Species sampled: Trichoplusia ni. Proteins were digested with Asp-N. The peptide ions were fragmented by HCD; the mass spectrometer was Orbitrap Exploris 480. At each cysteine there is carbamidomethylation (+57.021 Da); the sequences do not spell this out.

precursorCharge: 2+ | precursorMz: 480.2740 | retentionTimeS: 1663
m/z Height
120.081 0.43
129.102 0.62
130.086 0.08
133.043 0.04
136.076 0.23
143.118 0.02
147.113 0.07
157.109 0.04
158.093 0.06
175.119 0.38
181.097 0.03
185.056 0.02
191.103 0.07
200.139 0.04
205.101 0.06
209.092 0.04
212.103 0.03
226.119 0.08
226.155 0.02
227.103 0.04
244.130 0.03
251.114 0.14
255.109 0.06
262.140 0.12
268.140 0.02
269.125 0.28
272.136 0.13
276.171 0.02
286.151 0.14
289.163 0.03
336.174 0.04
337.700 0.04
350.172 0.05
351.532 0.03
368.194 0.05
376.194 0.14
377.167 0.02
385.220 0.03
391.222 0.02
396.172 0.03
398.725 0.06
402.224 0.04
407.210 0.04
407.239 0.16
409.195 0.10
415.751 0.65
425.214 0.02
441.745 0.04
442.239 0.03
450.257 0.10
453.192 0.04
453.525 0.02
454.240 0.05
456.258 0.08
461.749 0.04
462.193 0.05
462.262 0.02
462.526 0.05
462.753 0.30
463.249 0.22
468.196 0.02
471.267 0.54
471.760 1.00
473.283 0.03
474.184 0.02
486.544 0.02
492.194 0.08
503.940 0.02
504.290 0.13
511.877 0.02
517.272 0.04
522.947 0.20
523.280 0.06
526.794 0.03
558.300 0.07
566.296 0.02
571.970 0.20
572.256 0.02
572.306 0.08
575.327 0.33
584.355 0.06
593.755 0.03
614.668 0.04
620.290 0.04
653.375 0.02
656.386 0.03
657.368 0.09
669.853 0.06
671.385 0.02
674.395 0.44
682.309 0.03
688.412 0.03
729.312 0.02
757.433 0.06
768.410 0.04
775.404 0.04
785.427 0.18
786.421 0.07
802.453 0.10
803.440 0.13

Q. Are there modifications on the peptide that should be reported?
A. The answer is no.

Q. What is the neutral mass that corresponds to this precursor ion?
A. The calculation (m/z − 1.00728) × 2 returns 958.533 Da.

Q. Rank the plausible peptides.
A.
1. ERVAKSNR (confidence 99%)

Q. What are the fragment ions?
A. precursor-NH3^2+ = 471.760 | y7^2+ = 415.751 | precursor-H2O^2+ = 471.267 | y6 = 674.395 | y1 = 175.119 | y5 = 575.327 | b2-NH3 = 269.125 | b7 = 785.427 | y7-NH3^2+ = 407.239 | y3 = 376.194 | b2 = 286.151 | y4 = 504.290 | y2-NH3 = 272.136 | y6-NH3 = 657.368 | b4 = 456.258 | y5-NH3 = 558.300 | b5 = 584.355 | y1-NH3 = 158.093 | a7 = 757.433 | b3-NH3 = 368.194 | y1-H2O = 157.109 | AK internal = 200.139 | y6^2+ = 337.700 | b3 = 385.220 | y6-H2O = 656.386 | y2 = 289.163 | b6 = 671.385 | b6-H2O = 653.375 | b2-H2O = 268.140

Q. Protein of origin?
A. Ribosomal protein S5 (LOC113492600, Q4VM05), residues 212 to 219.

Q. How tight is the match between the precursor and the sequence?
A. The m/z calculates to 480.2727, so the error is +2.7 ppm.

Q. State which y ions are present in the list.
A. y1, y2, y3, y4, y5, y6 and y7.